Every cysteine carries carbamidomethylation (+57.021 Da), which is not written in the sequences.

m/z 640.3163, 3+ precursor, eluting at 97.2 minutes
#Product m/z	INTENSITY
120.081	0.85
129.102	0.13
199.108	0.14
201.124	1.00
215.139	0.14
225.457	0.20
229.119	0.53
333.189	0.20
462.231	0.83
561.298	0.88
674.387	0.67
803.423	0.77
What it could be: {"GTDNIEPEFLELVEASR": "90%"}
PTMs: none
Share of listed intensity explained: 90%
Backbone bonds with an ion: 5 of 16
Measured neutral mass: 1917.927 Da
Residues the ladder does not order: G1-L10, A15-R17
Annotated peaks:
immonium F	120.081
VE-28 internal	201.124
VE internal	229.119
y3	333.189
y4	462.231
y5	561.298
y6	674.387
y7	803.423

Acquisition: The sample comes from Solanum lycopersicum. Conditions of this sample: strain: Micro-Tom; material: stamens from 10 mm floral buds. Peptides were produced with trypsin as the protease. For these measurements the instrument was Q Exactive.